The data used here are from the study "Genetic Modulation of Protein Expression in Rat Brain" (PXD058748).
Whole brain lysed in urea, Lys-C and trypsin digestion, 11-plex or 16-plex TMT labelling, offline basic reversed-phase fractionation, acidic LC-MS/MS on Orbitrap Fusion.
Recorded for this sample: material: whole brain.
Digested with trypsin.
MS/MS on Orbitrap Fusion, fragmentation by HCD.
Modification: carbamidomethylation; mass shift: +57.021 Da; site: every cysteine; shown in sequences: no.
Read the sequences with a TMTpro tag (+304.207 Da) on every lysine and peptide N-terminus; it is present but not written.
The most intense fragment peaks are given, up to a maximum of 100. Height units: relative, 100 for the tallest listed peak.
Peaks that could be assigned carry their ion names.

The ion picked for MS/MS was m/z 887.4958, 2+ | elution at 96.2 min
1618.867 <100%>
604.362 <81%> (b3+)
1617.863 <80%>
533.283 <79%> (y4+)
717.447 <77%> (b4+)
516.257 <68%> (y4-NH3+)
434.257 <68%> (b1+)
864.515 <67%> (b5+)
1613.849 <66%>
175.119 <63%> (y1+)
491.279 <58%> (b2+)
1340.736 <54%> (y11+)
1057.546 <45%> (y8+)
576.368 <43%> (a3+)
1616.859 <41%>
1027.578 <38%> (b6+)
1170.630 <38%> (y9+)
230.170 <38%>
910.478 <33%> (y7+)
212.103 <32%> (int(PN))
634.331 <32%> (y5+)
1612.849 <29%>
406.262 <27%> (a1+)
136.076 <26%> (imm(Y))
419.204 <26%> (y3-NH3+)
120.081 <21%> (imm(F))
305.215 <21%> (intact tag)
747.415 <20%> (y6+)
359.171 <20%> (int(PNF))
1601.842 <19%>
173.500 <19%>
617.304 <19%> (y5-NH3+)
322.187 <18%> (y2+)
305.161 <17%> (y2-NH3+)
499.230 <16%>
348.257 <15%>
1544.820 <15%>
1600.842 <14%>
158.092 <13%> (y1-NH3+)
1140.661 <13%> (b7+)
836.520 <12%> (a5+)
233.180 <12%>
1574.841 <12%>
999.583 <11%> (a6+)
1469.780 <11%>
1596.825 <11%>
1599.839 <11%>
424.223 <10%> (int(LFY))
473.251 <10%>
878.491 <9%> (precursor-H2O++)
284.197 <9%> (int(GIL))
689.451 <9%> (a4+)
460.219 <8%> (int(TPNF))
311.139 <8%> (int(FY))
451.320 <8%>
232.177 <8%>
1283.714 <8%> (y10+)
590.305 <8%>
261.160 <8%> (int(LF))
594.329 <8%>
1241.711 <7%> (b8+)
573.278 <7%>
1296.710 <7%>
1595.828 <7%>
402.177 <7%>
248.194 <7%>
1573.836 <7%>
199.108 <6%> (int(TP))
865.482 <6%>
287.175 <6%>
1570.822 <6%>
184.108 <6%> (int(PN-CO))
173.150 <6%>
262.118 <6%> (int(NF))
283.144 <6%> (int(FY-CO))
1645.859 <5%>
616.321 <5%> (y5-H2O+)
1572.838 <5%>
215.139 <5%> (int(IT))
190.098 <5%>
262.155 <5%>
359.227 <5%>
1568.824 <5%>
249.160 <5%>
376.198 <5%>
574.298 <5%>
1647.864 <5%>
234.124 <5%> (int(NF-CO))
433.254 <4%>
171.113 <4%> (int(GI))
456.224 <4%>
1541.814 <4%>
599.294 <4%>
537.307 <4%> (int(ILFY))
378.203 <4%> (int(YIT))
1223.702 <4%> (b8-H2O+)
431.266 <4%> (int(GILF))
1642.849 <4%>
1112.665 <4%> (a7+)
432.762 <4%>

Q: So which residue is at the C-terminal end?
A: It is arginine (R).

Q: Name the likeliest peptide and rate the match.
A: EGILFYITPNFR - 99%

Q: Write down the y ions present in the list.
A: y1, y2, y4, y5, y6, y7, y8, y9, y10 and y11.